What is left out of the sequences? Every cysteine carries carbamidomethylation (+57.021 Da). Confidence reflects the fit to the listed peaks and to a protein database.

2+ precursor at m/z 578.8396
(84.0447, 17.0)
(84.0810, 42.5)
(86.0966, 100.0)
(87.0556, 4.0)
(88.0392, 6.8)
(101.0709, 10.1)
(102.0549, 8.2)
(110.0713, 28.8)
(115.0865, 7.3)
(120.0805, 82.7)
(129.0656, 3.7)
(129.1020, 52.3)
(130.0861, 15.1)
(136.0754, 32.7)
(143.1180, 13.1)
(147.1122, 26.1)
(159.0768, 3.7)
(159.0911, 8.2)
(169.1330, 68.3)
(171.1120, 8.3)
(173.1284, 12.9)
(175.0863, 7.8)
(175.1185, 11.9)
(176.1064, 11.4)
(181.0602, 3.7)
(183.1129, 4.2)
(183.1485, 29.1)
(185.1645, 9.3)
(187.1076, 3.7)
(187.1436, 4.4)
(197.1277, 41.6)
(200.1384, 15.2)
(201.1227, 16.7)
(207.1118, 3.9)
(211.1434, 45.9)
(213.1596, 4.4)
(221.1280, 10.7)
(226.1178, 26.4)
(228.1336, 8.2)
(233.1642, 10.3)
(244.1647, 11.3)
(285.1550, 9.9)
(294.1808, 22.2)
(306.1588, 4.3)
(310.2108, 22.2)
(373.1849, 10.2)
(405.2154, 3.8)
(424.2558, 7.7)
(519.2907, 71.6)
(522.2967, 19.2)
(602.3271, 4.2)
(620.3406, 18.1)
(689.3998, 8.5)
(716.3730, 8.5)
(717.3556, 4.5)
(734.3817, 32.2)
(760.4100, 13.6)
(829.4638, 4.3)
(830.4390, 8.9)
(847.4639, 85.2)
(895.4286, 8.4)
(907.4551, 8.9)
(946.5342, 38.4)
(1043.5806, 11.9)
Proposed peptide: LPVLNTPQFK
Probability: 0.99
Chemical formula: C55H89N13O14 | Theoretical neutral mass: 1155.6652 Da | Precursor error: -0.5 ppm | Share of listed intensity explained: 77% | Bonds covered: 8 of 9 | Protein: COP9 signalosome complex subunit 6 (MEDL_37643, A0A8S3T1L2) | Location: 252-261 | Taxon: Mytilus edulis | Measured neutral mass: 1155.665 Da | Order not fixed by the main ion series: P7-Q8
Annotation:
  84.0447 immonium Q-NH3
  84.0810 immonium K-NH3
  86.0966 immonium L/I
  87.0556 immonium N
  101.0709 immonium Q
  120.0805 immonium F
  129.1020 y1-H2O
  130.0861 y1-NH3
  147.1122 y1
  169.1330 int. PV-CO
  183.1485 a2
  185.1645 int. VL-CO
  197.1277 int. PV
  200.1384 int. LN-CO
  211.1434 b2
  213.1596 int. VL
  226.1178 int. PQ
  228.1336 int. LN
  294.1808 y2
  310.2108 b3
  373.1849 int. PQF
  405.2154 y3-NH3
  424.2558 int. PVLN
  519.2907 y4
  522.2967 y9++
  602.3271 y5-H2O
  620.3406 y5
  716.3730 y6-H2O
  717.3556 y6-NH3
  734.3817 y6
  830.4390 y7-NH3
  847.4639 y7
  946.5342 y8
  1043.5806 y9

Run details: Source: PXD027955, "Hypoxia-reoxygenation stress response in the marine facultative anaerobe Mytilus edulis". The sample was prepared from Mytilus edulis. Sample details: material: digestive gland mitochondria; extract: phosphoprotein enrichment; treatment: hypoxia-reoxygenation (10 min anoxia, 15 min reoxygenation). Proteins were subjected to digestion with trypsin. Measured on Q Exactive.